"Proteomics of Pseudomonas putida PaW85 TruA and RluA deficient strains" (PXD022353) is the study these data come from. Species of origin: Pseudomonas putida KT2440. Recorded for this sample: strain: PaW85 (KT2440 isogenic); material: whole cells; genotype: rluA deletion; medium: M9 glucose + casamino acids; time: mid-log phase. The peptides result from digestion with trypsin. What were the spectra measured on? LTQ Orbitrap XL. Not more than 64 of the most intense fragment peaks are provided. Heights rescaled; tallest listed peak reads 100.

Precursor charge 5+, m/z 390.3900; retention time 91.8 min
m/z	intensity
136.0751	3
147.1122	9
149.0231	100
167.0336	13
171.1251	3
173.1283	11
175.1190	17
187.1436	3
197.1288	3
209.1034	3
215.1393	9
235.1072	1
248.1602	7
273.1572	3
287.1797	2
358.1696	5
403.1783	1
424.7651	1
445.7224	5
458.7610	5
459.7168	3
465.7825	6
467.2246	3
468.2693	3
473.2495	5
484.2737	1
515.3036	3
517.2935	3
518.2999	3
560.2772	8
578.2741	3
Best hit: TKFMHC[Carbamidomethyl]LPAFHNSETK (90%)
Share of listed intensity explained: 12%; Cleavages seen: 7 of 15; Neutral mass: 1946.914 Da
Assigned peaks: {"147.11": "y1", "248.16": "y2", "358.17": "y6++", "403.18": "b6++", "459.72": "b7++", "467.22": "y8++", "578.27": "y5"}